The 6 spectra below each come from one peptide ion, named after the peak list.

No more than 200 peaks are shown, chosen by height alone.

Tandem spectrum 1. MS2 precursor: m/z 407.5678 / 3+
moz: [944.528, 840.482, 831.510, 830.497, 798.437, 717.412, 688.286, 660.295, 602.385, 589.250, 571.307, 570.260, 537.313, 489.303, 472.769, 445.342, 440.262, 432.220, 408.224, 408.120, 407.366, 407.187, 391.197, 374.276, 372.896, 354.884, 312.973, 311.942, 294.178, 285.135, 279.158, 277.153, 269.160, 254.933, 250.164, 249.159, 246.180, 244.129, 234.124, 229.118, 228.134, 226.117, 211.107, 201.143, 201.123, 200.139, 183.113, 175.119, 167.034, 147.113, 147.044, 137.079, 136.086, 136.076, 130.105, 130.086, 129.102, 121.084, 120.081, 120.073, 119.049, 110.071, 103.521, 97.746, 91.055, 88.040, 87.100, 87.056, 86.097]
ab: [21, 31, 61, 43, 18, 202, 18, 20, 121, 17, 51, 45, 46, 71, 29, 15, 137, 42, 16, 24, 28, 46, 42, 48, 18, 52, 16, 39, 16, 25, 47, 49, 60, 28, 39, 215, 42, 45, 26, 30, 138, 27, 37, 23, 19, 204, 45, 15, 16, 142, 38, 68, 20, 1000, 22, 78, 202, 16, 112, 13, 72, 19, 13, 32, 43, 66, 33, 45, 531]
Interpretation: YLNLDLDKVK
Match confidence: 99%
Could also be: none close
Calculated monoisotopic mass: 1219.6812 Da
Backbone bonds with an ion: 8 of 9
Identified fragments:
136.076  imm. Y
86.097  imm. L/I
249.159  a2
200.139  internal LN-CO
717.412  y6
129.102  y1-H2O
147.113  y1
228.134  internal LN
602.385  y5
130.086  y1-NH3
489.303  y4
137.079  imm. Y+i
88.040  imm. D
277.153  b2
374.276  y3
244.129  internal DK
87.056  imm. N
830.497  y7
391.197  b3
246.180  y2
250.164  a2+i
87.100  imm. L/I+i
229.118  internal LD
472.769  y8^2
201.143  internal LN-CO+i
130.105  y1-H2O+i
944.528  y8
201.123  internal LD-CO

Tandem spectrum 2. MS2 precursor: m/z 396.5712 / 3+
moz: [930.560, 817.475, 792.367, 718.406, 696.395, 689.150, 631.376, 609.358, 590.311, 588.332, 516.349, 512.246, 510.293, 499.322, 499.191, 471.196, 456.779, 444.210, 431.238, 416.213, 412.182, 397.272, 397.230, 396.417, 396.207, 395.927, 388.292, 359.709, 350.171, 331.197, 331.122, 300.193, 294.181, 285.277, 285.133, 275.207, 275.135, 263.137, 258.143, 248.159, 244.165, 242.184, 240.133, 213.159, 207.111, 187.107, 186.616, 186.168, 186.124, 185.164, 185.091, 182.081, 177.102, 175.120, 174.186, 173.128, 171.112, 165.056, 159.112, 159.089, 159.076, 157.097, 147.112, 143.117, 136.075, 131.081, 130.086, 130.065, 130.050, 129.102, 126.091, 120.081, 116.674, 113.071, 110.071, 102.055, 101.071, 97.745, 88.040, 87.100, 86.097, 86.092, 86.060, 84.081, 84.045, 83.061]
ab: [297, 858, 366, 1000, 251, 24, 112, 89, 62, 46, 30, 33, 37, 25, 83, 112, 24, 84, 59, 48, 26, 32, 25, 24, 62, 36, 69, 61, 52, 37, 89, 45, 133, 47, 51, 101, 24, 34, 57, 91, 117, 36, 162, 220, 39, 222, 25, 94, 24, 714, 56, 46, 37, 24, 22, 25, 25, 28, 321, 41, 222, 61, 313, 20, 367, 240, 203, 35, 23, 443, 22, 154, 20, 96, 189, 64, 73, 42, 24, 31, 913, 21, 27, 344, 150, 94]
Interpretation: ASVIVSDQLKK
Match confidence: 99%
Could also be: none close
Calculated monoisotopic mass: 1186.6921 Da
Backbone bonds with an ion: 9 of 10
Identified fragments:
718.406  y6
86.097  imm. L/I
817.475  y7
185.164  internal VI-CO
129.102  y1-H2O
84.081  imm. K-NH3
159.112  internal SV-CO
147.112  y1
930.560  y8
131.081  a2
159.076  b2
187.107  internal SV
213.159  internal VI
130.086  y1-NH3
240.133  b3-H2O
84.045  imm. Q-NH3
631.376  y5
275.207  y2
186.168  internal VI-CO+i
331.122  internal SDQ
444.210  internal SDQL
101.071  imm. Q
388.292  y3
359.709  y6^2
258.143  b3
300.193  internal SVI
242.184  internal LK
87.100  imm. L/I+i
516.349  y4
499.322  y4-NH3
456.779  y8-H2O^2
88.040  imm. D

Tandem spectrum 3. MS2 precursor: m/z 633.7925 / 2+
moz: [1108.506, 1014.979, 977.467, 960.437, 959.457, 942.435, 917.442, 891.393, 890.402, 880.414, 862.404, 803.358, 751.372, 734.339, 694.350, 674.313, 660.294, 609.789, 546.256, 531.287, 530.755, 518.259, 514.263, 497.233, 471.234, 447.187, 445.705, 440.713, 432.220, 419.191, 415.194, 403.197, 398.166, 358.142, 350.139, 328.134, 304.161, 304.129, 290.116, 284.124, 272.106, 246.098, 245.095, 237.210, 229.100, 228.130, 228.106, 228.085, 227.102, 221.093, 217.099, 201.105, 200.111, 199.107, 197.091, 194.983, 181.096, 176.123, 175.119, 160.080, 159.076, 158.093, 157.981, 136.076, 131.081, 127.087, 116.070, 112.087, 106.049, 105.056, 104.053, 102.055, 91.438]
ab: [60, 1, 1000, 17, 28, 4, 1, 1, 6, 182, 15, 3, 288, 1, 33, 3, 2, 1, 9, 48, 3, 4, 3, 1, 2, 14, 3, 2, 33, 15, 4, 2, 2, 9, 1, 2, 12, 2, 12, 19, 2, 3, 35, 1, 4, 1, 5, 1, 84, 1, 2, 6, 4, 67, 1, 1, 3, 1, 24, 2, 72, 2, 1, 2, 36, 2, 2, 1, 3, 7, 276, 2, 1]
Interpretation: SAMPEGYVQER
Match confidence: 99%
Could also be: none close
Calculated monoisotopic mass: 1265.5710 Da
Backbone bonds with an ion: 9 of 10
Identified fragments:
977.467  y8
751.372  y6
104.053  imm. M
880.414  y7
227.102  internal PE
159.076  b2
199.107  internal PE-CO
1108.506  y9
531.287  y4
131.081  a2
432.220  y3
694.350  y5
959.457  y8-H2O
175.119  y1
284.124  internal PEG
960.437  y8-NH3
862.404  y7-H2O
447.187  internal PEGY
290.116  b3
304.161  y2
546.256  internal PEGYV
358.142  internal MPE
105.056  imm. M+i
201.105  internal MP-CO
228.106  internal PE+i
229.100  internal MP
200.111  internal PE-CO+i
415.194  y3-NH3
674.313  internal PEGYVQ
514.263  y4-NH3
160.080  b2+i
102.055  imm. E
440.713  y7^2
136.076  imm. Y
272.106  b3-H2O
158.093  y1-NH3
112.087  imm. R-NH3
221.093  internal GY
734.339  y6-NH3
176.123  y1+i

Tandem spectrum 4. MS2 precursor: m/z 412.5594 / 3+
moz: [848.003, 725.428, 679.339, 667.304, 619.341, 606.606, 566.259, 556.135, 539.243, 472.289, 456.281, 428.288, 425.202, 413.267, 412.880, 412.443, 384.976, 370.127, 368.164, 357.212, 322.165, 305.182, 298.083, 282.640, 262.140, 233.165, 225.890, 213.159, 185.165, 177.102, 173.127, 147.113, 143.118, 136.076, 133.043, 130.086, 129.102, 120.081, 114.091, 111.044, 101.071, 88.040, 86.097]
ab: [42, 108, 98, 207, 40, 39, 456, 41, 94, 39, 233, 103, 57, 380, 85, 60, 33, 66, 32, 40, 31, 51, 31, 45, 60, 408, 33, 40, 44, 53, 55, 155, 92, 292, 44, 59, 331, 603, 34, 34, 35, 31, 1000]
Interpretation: KLDVIGANYDK
Match confidence: 99%
Could also be: none close
Calculated monoisotopic mass: 1234.6558 Da
Backbone bonds with an ion: 7 of 10
Identified fragments:
86.097  imm. L/I
129.102  y1-H2O
136.076  imm. Y
456.281  b4
667.304  y6
147.113  y1
428.288  a4
539.243  y4
262.140  y2
130.086  y1-NH3
425.202  y3
305.182  b6-NH3^2
185.165  internal VI-CO
213.159  internal VI
357.212  b3
88.040  imm. D

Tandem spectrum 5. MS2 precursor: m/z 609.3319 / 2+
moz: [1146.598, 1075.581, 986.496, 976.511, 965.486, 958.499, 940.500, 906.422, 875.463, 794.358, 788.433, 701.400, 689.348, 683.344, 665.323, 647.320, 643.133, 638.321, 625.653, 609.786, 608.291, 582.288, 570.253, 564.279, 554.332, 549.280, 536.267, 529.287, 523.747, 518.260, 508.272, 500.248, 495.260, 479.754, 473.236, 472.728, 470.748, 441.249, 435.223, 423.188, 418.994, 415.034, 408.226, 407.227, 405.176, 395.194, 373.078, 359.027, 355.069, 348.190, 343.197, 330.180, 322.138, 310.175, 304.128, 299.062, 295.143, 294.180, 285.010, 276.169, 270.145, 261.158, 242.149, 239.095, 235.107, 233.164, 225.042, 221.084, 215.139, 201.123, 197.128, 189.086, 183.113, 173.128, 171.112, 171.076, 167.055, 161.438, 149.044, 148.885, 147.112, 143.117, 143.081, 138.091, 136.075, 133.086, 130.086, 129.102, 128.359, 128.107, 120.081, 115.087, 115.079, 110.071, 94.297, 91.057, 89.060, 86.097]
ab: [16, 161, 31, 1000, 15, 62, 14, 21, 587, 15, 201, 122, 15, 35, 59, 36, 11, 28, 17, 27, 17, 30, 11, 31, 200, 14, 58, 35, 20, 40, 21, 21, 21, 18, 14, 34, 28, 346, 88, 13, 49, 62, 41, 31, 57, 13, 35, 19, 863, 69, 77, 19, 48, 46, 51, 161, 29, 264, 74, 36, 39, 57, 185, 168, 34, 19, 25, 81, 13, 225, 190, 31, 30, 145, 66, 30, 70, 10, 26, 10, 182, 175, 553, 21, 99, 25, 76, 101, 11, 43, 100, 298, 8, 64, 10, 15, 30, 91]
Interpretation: AAVTSSFLFFK
Match confidence: 99%
Could also be: none close
Calculated monoisotopic mass: 1216.6492 Da
Backbone bonds with an ion: 9 of 10
Identified fragments:
976.511  y8
875.463  y7
143.081  b2
441.249  y3
115.087  a2
294.180  y2
201.123  internal VT
788.433  y6
554.332  y4
242.149  b3
147.112  y1
143.117  internal AV-CO
1075.581  y9
173.128  internal VT-CO
701.400  y5
129.102  y1-H2O
120.081  imm. F
86.097  imm. L/I
435.223  internal SSFL
343.197  b4
130.086  y1-NH3
348.190  internal SFL
171.112  internal AV
958.499  y8-H2O
261.158  internal FL
304.128  internal SSF-H2O
322.138  internal SSF
408.226  internal FLF
276.169  y2-H2O
529.287  y9-H2O^2
235.107  internal SF
189.086  internal TS
171.076  internal TS-H2O
183.113  internal VT-H2O
295.143  internal FF
495.260  internal SFLF
330.180  internal SFL-H2O
233.164  internal FL-CO
479.754  y8-H2O^2
423.188  internal TSSF

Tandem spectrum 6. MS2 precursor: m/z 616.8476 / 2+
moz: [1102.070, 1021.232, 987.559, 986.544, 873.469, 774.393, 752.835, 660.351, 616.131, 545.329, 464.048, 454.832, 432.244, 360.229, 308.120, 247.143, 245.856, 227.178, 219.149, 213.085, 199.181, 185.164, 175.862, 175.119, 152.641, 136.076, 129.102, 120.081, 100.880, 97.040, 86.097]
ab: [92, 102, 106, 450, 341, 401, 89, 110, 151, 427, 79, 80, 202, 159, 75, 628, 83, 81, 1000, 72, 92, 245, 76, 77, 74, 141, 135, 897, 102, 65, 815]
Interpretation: FVLVNDLGLDK
Match confidence: 99%
Could also be: none close
Calculated monoisotopic mass: 1231.6812 Da
Backbone bonds with an ion: 6 of 10
Identified fragments:
219.149  a2
120.081  imm. F
86.097  imm. L/I
247.143  b2
986.544  y9
545.329  y5
774.393  y7
873.469  y8
432.244  y4
360.229  b3
129.102  y1-H2O
660.351  y6

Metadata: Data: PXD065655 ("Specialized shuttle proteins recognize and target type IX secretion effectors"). The sample was obtained from Flavobacterium johnsoniae. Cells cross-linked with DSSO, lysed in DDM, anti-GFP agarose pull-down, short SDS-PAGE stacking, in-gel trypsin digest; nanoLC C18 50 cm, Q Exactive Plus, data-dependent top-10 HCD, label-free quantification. Enzyme: trypsin. What were the spectra measured on? Q Exactive Plus. Where isotope peaks gave a fragment's charge, it was converted to its singly charged m/z.